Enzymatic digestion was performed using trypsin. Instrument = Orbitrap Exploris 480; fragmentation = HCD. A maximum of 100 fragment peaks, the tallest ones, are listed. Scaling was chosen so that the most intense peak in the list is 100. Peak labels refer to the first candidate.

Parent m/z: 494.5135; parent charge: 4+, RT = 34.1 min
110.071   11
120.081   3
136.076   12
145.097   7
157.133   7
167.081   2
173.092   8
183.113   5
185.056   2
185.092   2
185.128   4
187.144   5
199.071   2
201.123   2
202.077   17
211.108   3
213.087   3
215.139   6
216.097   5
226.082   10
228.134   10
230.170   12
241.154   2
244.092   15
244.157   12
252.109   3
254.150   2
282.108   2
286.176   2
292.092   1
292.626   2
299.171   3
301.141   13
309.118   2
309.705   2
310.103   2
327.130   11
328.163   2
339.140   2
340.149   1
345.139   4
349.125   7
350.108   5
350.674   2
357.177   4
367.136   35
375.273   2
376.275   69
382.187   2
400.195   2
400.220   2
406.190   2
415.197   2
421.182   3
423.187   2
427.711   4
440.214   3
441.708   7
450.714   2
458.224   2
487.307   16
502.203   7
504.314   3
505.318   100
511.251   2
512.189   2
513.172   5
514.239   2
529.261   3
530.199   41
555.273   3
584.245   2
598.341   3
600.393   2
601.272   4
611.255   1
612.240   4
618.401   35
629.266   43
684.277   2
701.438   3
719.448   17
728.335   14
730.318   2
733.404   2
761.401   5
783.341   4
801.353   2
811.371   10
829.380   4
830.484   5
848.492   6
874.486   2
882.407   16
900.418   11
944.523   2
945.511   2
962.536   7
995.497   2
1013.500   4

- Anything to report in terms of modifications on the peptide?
  Yes. Modification(s): a TMT 6/10/11-plex tag on K15.

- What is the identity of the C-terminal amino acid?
  K (lysine).

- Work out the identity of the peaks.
  y1 at 376.275; y2 at 505.318; y3 at 618.401; y3++ at 309.705; y4 at 719.448; y5 at 848.492; y6 at 962.536; b3 at 367.136; b4 at 530.199; b5 at 629.266; b6 at 728.335; b7 at 829.380; b7++ at 415.197; b8 at 900.418; b8++ at 450.714; b9 at 1013.500; y2-H2O at 487.307; y2-H2O++ at 244.157; y3-H2O at 600.393; y4-H2O at 701.438; y5-H2O at 830.484; y6-H2O at 944.523; y6-NH3 at 945.511; b3-H2O at 349.125; b3-NH3 at 350.108; b4-H2O at 512.189; b4-NH3 at 513.172; b5-H2O at 611.255; b5-NH3 at 612.240; b7-H2O at 811.371; b7-H2O++ at 406.190; b8-H2O at 882.407; b8-H2O++ at 441.708; b9-H2O at 995.497; b10-H2O++ at 555.273; a3 at 339.140; a4 at 502.203; a5 at 601.272; TA-CO internal at 145.097; AI-CO internal at 157.133; TA internal at 173.092; VT-H2O internal at 183.113; AI internal at 185.128; TL-CO internal at 187.144; VT internal at 201.123; TL internal at 215.139; NE-CO internal at 216.097; NE-H2O internal at 226.082; IN internal at 228.134; NE internal at 244.092; NH internal at 252.109; TAI internal at 286.176; AIN internal at 299.171; NET-H2O internal at 327.130; NET internal at 345.139; INE internal at 357.177; HYV internal at 400.195; TAIN internal at 400.220; INET internal at 458.224; NHYV internal at 514.239; H immonium at 110.071; Y immonium at 136.076; whole tag at 230.170

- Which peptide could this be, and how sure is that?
  1) DNHYVVTAINETLEK(tmt) (0.99)

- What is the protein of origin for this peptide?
  Riboflavin synthase (EU348_01790, A0A411DHX6, Chryseobacterium indologenes), residues 54 to 68.

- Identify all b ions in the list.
  b3, b4, b5, b6, b7, b8 and b9.

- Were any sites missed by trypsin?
  No, none.